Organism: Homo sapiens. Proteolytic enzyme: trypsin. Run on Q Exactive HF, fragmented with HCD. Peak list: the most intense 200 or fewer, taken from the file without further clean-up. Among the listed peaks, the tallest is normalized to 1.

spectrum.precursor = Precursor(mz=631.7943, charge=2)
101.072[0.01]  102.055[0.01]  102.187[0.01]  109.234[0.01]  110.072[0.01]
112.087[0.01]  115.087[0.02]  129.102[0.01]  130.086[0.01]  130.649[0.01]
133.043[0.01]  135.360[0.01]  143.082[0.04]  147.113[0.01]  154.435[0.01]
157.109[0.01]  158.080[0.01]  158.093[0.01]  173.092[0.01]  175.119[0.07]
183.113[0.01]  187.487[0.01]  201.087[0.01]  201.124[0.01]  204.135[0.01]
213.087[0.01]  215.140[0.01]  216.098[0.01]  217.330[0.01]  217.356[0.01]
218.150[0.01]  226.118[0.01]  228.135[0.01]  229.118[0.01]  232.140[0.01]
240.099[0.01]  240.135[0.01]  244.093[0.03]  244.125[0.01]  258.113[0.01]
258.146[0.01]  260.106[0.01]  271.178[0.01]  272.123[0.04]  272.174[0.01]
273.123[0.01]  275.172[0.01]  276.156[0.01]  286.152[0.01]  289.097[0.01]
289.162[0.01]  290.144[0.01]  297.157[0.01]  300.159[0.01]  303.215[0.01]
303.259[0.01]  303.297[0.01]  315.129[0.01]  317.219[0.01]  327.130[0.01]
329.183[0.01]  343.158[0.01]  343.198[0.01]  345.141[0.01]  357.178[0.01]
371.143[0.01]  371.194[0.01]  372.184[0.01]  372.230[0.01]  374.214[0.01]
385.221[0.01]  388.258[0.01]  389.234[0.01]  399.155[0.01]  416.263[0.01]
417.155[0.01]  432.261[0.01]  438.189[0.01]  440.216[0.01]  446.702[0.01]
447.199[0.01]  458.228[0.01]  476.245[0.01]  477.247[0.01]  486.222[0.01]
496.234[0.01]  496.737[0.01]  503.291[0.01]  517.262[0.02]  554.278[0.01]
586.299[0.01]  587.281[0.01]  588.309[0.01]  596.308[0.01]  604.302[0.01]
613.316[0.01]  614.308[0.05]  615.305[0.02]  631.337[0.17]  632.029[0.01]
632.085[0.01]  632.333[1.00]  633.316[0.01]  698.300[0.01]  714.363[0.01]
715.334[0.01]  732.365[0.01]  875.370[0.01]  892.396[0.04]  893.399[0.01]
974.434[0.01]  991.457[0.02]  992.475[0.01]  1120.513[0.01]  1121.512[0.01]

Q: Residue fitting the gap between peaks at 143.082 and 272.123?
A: It works out to 129.041, which fits glutamate (E) (residue mass 129.043).

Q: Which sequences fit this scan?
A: {"AAEVC[Carbamidomethyl]QQSNQK": "99%"}

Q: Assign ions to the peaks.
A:
  101.072 Q immonium
  102.055 E immonium
  115.087 a2+
  129.102 y1-H2O+
  130.086 y1-NH3+
  133.043 C(cam) immonium
  143.082 b2+
  147.113 y1+
  244.125 a3+
  258.146 y2-NH3+
  272.123 b3+
  275.172 y2+
  343.198 a4+
  371.194 b4+
  372.184 y3-NH3+
  417.155 int(C[Carbamidomethyl]QQ)
  438.189 y7-NH3++
  446.702 y7++
  458.228 y4-H2O+
  476.245 y4+
  477.247 y4+ isotope
  496.234 y8++
  496.737 y8++ isotope
  586.299 y5-H2O+
  587.281 y5-NH3+
  604.302 y5+
  714.363 y6-H2O+
  715.334 y6-NH3+
  732.365 y6+
  875.370 y7-NH3+
  892.396 y7+
  893.399 y7+ isotope
  974.434 y8-NH3+
  991.457 y8+
  1120.513 y9+
  1121.512 y9+ isotope